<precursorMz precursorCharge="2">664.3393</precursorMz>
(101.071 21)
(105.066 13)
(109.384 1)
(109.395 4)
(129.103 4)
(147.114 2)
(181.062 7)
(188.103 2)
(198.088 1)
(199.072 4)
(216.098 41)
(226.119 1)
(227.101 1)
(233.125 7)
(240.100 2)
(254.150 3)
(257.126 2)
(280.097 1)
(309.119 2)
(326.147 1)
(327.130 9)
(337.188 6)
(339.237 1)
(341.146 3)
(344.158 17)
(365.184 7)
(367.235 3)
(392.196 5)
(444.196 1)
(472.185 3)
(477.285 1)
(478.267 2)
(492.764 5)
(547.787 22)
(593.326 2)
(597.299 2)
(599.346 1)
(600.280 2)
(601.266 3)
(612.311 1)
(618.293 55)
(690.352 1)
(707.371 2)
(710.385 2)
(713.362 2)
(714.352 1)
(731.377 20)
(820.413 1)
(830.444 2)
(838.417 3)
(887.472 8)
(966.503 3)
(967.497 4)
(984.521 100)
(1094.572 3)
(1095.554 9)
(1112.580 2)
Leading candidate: SQQPGVLPENMK [near certain]
Chemical formula: C56H94N16O19S; Calculated monoisotopic mass: 1326.6602 Da; Mass error: +2.9 ppm; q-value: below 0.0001; Observed mass: 1326.664 Da; Residues whose order the peaks leave open: S1-Q2, P8-E9, N10-M11
Interpreted peaks:
- y1, 147.114
- y3, 392.196
- y5, 618.293
- y6, 731.377
- y7, 830.444
- y8, 887.472
- y9, 984.521
- y9++, 492.764
- y10, 1112.580
- b2, 216.098
- b3, 344.158
- b6, 597.299
- b7, 710.385
- y1-H2O, 129.103
- y5-H2O, 600.280
- y5-NH3, 601.266
- y6-H2O, 713.362
- y6-NH3, 714.352
- y9-H2O, 966.503
- y9-NH3, 967.497
- y10-H2O, 1094.572
- y10-NH3, 1095.554
- y10-H2O++, 547.787
- y11-NH3++, 612.311
- b2-H2O, 198.088
- b2-NH3, 199.072
- b3-H2O, 326.147
- b3-NH3, 327.130
- a2, 188.103
- int(QP), 226.119
- int(PGV), 254.150
- int(QQ), 257.126
- int(PEN), 341.146
- int(PGVL), 367.235
- int(PENM), 472.185
- int(PGVLPE), 593.326
- imm(Q), 101.071

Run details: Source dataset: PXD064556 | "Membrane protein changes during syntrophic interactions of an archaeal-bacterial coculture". The study covers Nitratidesulfovibrio vulgaris str. Hildenborough and Methanococcus maripaludis S2. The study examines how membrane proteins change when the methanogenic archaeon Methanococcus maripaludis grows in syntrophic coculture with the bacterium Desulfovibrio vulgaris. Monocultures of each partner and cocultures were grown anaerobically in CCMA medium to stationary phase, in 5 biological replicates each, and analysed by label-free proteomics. Recorded for this sample: treatment: monoculture; material: whole cells; medium: CCMA medium, anaerobic, 37 °C; time: stationary phase. Peptides were produced with trypsin as the protease. Note that the data were acquired on Orbitrap Exploris 480 with HCD fragmentation.